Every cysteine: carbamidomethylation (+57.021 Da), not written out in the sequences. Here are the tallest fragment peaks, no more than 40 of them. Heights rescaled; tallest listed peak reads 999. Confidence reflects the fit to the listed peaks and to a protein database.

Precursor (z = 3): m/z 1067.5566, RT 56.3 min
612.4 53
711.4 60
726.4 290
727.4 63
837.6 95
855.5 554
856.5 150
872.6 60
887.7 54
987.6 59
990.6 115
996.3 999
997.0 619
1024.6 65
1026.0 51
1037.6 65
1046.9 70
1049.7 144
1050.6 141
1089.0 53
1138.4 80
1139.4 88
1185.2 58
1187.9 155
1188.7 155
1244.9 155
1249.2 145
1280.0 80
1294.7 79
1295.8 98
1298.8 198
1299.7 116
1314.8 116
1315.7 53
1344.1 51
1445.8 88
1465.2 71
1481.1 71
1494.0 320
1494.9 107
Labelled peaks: [(1089.0, "y20++"), (726.4, "y20+++"), (1187.9, "y22++ +VV"), (1244.9, "y23++ +I"), (1280.0, "y24++ +A"), (1344.1, "y25++ +Q"), (1494.0, "y28++ +PSD"), (996.3, "y28+++"), (1024.6, "b10+")]
Possible peptides: {"TLPSDQAIVVQETEYTGAGKHPLAQ(deam)LSFAK": "less likely", "TLPSDQAIVVQ(deam)ETEYTGAGKHPLAQLSFAK": "less likely"}
Too few site-determining ions to place the modification firmly.
Observed mass: 3199.648 Da

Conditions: Source organism: Cutibacterium granulosum DSM 20700. The protease here was trypsin. Run on Orbitrap Fusion Lumos, fragmented with CID. Expect fragment mass errors of up to 0.5 m/z.